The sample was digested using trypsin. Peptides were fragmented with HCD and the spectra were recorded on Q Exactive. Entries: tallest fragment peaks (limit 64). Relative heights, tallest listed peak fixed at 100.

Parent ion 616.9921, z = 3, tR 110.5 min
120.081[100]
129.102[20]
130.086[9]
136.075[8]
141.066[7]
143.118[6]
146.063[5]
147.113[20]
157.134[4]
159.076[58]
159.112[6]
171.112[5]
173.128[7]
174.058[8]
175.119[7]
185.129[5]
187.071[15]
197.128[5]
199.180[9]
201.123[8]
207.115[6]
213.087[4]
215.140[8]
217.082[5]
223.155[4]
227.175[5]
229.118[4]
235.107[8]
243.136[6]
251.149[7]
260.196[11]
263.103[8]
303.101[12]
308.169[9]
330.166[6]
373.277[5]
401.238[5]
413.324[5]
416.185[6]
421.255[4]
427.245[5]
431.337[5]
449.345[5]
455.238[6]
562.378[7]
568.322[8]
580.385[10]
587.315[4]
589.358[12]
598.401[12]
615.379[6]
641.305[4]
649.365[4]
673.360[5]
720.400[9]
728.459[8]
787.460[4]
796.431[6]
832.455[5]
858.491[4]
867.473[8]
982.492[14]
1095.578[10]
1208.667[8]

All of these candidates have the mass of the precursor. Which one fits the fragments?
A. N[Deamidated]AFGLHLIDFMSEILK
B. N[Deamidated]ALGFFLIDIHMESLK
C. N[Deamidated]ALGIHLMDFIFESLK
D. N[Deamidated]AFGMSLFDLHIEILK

A, sequence N[Deamidated]AFGLHLIDFMSEILK.

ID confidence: 0.98
Assignments:
120.081,Imm-F
129.102,y1-H2O
130.086,y1-NH3
143.118,internal GL-CO
147.113,y1
159.076,a2
171.112,internal GL
187.071,b2
199.180,internal LI-CO
201.123,internal ID-CO
215.140,internal EI-CO
217.082,internal SE
223.155,internal LH-CO
227.175,internal LI
229.118,internal ID
235.107,internal DF-CO
243.136,internal EI
251.149,internal LH
260.196,y2
263.103,internal DF
308.169,internal GLH
330.166,internal SEI
373.277,y3
421.255,internal GLHL
455.238,internal FGLH
589.358,y5
641.305,b6
673.360,y11^2
720.400,y6
867.473,b8
982.492,b9
1095.578,y9
1208.667,y10